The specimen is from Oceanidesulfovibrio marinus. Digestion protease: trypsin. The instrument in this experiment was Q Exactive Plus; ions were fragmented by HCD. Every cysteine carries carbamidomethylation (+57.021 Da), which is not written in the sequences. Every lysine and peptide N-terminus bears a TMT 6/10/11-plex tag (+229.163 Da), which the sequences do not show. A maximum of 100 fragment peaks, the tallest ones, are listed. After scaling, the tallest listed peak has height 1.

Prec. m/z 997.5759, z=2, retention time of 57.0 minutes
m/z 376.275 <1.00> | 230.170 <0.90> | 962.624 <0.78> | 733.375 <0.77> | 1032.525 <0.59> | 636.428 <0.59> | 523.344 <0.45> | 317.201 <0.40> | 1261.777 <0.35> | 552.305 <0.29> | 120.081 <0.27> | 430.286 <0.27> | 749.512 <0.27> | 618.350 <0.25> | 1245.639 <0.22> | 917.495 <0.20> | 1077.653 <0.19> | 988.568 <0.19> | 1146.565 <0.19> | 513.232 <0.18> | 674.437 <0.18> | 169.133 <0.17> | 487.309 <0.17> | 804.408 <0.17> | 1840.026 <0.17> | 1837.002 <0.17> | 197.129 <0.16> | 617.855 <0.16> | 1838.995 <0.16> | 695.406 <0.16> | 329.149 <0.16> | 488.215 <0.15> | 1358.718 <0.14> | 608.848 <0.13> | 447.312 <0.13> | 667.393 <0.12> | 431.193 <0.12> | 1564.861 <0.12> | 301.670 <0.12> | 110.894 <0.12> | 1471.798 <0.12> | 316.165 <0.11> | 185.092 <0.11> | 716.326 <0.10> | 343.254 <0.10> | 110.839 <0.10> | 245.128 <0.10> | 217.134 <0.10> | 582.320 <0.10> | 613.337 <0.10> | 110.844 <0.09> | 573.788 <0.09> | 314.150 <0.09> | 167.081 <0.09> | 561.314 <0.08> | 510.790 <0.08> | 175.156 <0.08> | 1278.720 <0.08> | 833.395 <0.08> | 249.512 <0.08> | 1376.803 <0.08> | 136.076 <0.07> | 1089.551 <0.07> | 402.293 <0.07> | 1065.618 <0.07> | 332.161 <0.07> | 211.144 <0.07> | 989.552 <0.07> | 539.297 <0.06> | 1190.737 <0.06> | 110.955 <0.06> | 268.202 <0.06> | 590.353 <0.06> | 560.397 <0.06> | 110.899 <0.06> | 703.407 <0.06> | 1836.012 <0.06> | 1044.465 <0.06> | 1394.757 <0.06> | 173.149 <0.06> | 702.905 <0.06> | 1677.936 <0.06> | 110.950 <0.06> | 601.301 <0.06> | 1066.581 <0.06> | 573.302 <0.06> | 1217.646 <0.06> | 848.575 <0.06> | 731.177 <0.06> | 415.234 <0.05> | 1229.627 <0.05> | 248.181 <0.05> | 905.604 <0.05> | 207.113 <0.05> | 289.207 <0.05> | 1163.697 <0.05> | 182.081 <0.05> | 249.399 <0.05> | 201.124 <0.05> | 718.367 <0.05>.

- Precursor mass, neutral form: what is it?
  From (m/z − 1.00728) × 2 we get 1993.137 Da.

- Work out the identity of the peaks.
  376.275 [y1], 523.344 [y2], 636.428 [y3], 749.512 [y4], 848.575 [y5], 905.604 [y6], 962.624 [y7], 1077.653 [y8], 1190.737 [y9], 1261.777 [y10], 1376.803 [y11], 1564.861 [y13], 1677.936 [y14], 317.201 [b1], 430.286 [b2], 487.309 [b3], 618.350 [b4], 733.375 [b5], 804.408 [b6], 917.495 [b7], 1032.525 [b8], 1089.551 [b9], 1146.565 [b10], 1245.639 [b11], 1358.718 [b12], 1471.798 [b13], 289.207 [a1], 402.293 [a2], 590.353 [a4], 1217.646 [a11], 988.568 [p-H2O^2], 431.193 [int MDAL], 120.081 [immonium F], 230.170 [tag ion]

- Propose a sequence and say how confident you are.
  SLGMDALDGGVILFK
Estimated probability: 99%